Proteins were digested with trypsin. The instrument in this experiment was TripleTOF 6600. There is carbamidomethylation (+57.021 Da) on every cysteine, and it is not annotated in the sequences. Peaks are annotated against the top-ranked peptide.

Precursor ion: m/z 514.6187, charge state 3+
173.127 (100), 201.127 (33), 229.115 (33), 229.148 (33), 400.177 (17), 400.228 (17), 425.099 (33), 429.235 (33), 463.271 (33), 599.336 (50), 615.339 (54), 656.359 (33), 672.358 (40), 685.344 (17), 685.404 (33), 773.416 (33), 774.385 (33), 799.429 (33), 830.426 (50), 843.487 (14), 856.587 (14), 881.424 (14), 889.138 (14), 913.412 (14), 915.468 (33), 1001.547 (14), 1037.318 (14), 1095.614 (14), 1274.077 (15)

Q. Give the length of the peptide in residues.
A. 15 residues.

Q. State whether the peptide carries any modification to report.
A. None.

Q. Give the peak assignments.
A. 615.339 = y5, 672.358 = y6 +G, 773.416 = y7 +T, 830.426 = y8 +G, 201.127 = b2 +SI, 429.235 = b4 +DI, 599.336 = b6 +IG, 1095.614 = y11-H2O, 173.127 = a2

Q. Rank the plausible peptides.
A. SIDIIGLGTGPELEK
Estimated confidence: 0.99
Lower-ranked matches: n/a

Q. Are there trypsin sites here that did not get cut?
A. The peptide contains none.